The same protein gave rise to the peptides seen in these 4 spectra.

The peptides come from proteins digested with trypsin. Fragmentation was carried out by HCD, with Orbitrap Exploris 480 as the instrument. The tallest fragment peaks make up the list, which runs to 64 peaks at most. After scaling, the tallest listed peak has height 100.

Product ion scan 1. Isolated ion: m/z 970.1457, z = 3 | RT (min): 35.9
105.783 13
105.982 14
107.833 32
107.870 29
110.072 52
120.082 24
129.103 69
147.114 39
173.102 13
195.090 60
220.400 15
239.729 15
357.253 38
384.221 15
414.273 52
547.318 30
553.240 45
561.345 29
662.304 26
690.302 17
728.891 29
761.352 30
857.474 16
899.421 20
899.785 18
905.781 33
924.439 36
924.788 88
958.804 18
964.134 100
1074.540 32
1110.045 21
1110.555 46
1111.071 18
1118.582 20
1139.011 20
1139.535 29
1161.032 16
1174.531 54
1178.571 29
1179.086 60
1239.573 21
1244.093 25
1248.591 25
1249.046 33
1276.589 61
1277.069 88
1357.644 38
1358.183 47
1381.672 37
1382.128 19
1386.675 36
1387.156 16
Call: HGTQEHAFTWQEFTDRYAAAFGPLK - 0.90
Marked peaks: 147.114 y1, 357.253 y3, 414.273 y4, 561.345 y5, 547.318 y10^2+, 728.891 y13^2+, 1074.540 y18^2+, 1110.045 y19^2+, 1178.571 y20^2+, 1357.644 y23^2+, 195.090 b2, 553.240 b5, 690.302 b6, 761.352 b7, 662.304 b11^2+, 1139.011 b19^2+, 1174.531 b20^2+, 1276.589 b22^2+, 1381.672 b24^2+, 129.103 y1-H2O, 1239.573 b21-NH3^2+, 964.134 precursor-H2O^3+, 110.072 H immonium, 120.082 F immonium, 1110.555 y19^2+ iso1

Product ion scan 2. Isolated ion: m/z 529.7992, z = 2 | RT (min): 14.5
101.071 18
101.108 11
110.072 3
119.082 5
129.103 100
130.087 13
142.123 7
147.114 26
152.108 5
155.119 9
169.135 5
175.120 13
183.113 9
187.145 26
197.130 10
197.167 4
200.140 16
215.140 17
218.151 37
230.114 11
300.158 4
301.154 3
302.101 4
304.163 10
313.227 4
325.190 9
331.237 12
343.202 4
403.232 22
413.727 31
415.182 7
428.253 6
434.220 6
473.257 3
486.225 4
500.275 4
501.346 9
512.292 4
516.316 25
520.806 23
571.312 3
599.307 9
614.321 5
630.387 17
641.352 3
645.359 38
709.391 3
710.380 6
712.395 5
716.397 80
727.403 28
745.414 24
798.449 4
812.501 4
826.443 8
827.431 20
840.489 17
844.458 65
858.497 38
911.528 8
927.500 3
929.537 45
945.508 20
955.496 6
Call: LTQAEIVER - 0.99
Marked peaks: 175.120 y1, 304.163 y2, 403.232 y3, 516.316 y4, 645.359 y5, 716.397 y6, 844.458 y7, 945.508 y8, 473.257 y8^2+, 215.140 b2, 343.202 b3, 826.443 y7-H2O, 827.431 y7-NH3, 413.727 y7-H2O^2+, 927.500 y8-H2O, 197.130 b2-H2O, 325.190 b3-H2O, 187.145 a2, 230.114 int. TQ, 301.154 int. TQA, 101.071 Q immonium
Probably co-isolated: KALDEGLIAK [z=2] - 147.114 y1, 200.140 b2, 218.151 y2, 313.227 b3, 331.237 y3, 428.253 b4, 501.346 y5, 614.321 b6, 630.387 y6, 727.403 b7, 745.414 y7, 840.489 b8, 858.497 y8, 911.528 b9, 929.537 y9

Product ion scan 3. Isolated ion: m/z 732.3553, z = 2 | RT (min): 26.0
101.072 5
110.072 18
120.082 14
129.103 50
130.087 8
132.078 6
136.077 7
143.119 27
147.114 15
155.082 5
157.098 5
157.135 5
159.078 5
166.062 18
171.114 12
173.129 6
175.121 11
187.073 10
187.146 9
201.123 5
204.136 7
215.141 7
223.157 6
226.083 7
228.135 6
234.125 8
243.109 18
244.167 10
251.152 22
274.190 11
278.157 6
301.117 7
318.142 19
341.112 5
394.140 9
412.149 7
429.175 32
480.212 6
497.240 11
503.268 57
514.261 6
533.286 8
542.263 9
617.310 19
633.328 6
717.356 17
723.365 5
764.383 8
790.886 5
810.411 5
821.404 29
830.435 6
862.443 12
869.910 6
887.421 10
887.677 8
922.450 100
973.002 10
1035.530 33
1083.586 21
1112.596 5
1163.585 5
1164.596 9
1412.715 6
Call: ADNQITGFNPGAMK - 0.99
Marked peaks: 147.114 y1, 278.157 y2, 503.268 y5, 617.310 y6, 764.383 y7, 821.404 y8, 922.450 y9, 1035.530 y10, 1163.585 y11, 187.073 b2, 301.117 b3, 429.175 b4, 542.263 b5, 129.103 y1-H2O, 130.087 y1-NH3, 412.149 b4-NH3, 159.078 a2, 155.082 int. PG, 187.146 int. IT-CO, 215.141 int. IT, 243.109 int. NQ, 101.072 Q immonium, 120.082 F immonium

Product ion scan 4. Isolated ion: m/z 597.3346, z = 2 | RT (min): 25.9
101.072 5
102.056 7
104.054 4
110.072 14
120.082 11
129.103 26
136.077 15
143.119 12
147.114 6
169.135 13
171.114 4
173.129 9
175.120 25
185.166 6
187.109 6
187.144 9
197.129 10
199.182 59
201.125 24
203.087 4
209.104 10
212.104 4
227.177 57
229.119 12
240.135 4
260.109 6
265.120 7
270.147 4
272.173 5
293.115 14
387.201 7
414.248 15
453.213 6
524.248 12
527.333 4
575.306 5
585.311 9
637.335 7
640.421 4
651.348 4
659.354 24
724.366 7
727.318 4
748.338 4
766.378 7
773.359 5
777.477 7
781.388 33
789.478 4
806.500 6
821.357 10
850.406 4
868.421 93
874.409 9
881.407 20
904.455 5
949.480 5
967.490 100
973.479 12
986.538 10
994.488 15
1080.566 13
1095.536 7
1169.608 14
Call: ILVSGSLAYDR - 0.99
Marked peaks: 175.120 y1, 453.213 y3, 524.248 y4, 637.335 y5, 724.366 y6, 781.388 y7, 868.421 y8, 967.490 y9, 1080.566 y10, 227.177 b2, 850.406 y8-H2O, 949.480 y9-H2O, 199.182 a2, 173.129 int. SL-CO, 187.109 int. VS, 201.125 int. SL, 136.077 Y immonium

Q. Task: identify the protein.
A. Carbohydrate kinase family protein (C3Y92_08735, A0A4P6HKX3, Solidesulfovibrio carbinolicus).

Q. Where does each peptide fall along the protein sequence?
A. ILVSGSLAYDR (3-13), ADNQITGFNPGAMK (109-122), LTQAEIVER (205-213), HGTQEHAFTWQEFTDRYAAAFGPLK (287-311).

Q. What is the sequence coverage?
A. Sequence coverage is 19% (59 of 311 residues).